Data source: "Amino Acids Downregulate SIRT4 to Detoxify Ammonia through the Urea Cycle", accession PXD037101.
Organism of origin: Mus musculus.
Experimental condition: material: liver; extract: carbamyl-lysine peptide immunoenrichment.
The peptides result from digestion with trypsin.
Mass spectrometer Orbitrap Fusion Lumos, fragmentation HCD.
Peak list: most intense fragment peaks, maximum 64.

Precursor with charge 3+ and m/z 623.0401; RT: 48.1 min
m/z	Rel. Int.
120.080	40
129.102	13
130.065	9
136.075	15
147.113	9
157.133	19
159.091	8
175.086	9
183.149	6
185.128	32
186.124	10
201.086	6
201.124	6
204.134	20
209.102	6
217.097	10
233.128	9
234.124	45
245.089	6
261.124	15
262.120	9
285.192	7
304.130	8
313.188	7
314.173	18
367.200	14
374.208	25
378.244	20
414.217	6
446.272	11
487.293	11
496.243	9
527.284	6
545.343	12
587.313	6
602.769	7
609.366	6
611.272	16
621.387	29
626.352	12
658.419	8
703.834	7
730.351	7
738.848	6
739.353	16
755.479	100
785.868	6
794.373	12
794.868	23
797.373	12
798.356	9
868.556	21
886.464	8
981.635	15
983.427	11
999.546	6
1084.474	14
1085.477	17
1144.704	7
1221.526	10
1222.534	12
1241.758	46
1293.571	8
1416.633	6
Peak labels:
ion	m/z
y1-18	129.102
immonium Y	136.075
y1	147.113
a2	157.133
b2	185.128
AE internal	201.086
PY-28 internal	233.128
PY internal	261.124
VGGV internal	313.188
b3	314.173
PYL internal	374.208
y6(2+)	378.244
y3	446.272
PYLL internal	487.293
b6	527.284
y4	545.343
y10(2+)	621.387
b7	626.352
y5	658.419
y6	755.479
y7	868.556
b9	886.464
y8	981.635
b10	999.546
y9	1144.704
y10	1241.758
Potential peptides:
  IAEVGGVPYLLPLVNK(cam)K (65%)
  IAEVGGVPYLLPLVNKK(cam) (5%)
The site of the modification is ambiguous.